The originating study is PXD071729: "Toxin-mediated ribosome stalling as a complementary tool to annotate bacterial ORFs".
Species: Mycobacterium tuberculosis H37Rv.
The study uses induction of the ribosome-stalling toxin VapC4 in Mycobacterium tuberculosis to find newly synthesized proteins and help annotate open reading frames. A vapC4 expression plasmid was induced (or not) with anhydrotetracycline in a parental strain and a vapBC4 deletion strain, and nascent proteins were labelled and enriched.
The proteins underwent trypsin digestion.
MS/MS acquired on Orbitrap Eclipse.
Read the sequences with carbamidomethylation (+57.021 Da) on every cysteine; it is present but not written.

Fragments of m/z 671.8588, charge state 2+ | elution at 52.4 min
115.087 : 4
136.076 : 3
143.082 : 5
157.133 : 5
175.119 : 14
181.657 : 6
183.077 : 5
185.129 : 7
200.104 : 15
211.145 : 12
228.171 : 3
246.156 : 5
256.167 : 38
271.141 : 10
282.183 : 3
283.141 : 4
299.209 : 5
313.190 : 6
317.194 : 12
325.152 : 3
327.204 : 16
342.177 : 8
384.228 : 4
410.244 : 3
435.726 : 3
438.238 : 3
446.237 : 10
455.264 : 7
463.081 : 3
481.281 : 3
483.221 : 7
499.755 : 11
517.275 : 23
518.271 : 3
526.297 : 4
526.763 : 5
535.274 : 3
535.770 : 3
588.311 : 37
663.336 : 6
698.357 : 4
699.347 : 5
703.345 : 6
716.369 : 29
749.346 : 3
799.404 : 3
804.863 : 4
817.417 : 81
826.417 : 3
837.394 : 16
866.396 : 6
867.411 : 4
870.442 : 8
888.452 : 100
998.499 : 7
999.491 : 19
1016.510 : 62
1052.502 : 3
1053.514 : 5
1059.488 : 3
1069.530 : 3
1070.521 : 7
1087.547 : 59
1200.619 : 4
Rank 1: AAIAQATQAAEAAR (firm)
PTMs: none | Share of listed intensity explained: 84% | Backbone bonds with an ion: 12 of 13 | Residues whose order the peaks leave open: none
Fragment matches:
115.087: a(2)
143.082: b(2)
157.133: int. AI-CO
175.119: y(1)
185.129: int. AI
200.104: int. AQ
228.171: a(3)
246.156: y(2)
256.167: b(3)
271.141: int. AQA
299.209: a(4)
313.190: int. IAQ
317.194: y(3)
327.204: b(4)
384.228: int. AIAQ
435.726: y(9)-H2O^2
438.238: b(5)-NH3
446.237: y(4)
455.264: b(5)
499.755: y(10)-H2O^2
517.275: y(5)
526.297: b(6)
535.274: y(11)-H2O^2
535.770: y(11)-NH3^2
588.311: y(6)
663.336: precursor-NH3^2
698.357: y(7)-H2O
699.347: y(7)-NH3
716.369: y(7)
799.404: y(8)-H2O
817.417: y(8)
870.442: y(9)-H2O
888.452: y(9)
998.499: y(10)-H2O
999.491: y(10)-NH3
1016.510: y(10)
1069.530: y(11)-H2O
1070.521: y(11)-NH3
1087.547: y(11)
1200.619: y(12)